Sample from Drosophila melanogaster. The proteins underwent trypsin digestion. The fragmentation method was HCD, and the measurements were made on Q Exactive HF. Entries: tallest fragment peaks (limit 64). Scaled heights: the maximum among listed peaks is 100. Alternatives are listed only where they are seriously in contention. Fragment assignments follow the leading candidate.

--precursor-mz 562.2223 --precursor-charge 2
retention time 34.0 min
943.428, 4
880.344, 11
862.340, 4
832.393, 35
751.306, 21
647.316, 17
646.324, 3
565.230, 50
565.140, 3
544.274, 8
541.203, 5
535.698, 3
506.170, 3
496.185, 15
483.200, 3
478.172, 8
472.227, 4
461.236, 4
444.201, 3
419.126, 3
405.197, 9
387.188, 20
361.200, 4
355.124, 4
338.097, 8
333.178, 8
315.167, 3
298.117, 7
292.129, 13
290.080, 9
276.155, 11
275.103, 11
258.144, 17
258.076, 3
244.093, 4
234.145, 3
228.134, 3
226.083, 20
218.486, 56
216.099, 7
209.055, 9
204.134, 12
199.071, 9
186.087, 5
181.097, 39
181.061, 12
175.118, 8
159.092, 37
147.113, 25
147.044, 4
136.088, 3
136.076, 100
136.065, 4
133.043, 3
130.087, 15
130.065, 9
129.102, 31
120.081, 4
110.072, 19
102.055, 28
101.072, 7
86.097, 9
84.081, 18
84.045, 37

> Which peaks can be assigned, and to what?
147.113 = y1 +K, 276.155 = y2 +E, 405.197 = y3 +E, 565.230 = y4 +C(+57.02), 751.306 = y5 +W, 880.344 = y6 +E, 244.093 = b2 +EN, 129.102 = y1-18, 130.087 = y1-17, 258.144 = y2-18, 387.188 = y3-18, 862.340 = y6-18, 226.083 = b2-18, 355.124 = b3-18, 541.203 = b4-18, 102.055 = a1, 216.099 = a2, 419.126 = internal C(+57.02)EE, 84.045 = imm(E-18), 84.081 = imm(K-17), 133.043 = imm(C(cam)), 159.092 = imm(W)

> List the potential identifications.
ENEWC(+57.02)EEK 99%

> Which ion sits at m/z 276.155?
m/z 276.155 corresponds to y2, i.e. the last 2 residues (EK), charge 1+.

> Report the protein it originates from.
GEO01111p1 (SkpA, O77430), residues 155 to 162.